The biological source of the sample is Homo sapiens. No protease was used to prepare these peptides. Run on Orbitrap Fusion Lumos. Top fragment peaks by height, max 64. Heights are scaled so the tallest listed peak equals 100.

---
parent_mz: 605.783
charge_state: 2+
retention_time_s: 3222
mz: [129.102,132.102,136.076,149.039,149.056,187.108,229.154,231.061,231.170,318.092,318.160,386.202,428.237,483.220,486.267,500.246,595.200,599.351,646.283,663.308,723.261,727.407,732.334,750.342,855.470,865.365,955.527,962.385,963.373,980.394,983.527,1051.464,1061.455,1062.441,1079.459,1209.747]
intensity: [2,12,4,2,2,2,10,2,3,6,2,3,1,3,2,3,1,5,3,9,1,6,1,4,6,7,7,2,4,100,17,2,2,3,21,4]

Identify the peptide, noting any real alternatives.
KEQNYSDDVL (99%)

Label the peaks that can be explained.
132.102,y1
231.170,y2
386.202,b3
500.246,b4
663.308,b5
750.342,b6
865.365,b7
980.394,b8
1079.459,b9
483.220,b4-NH3
646.283,b5-NH3
732.334,b6-H2O
962.385,b8-H2O
963.373,b8-NH3
1061.455,b9-H2O
1062.441,b9-NH3
1051.464,a9
231.061,internal-DD
318.092,internal-SDD
136.076,imm. Y

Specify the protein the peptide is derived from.
Amyloid-beta precursor protein (APP, P05067), residues 568 to 577.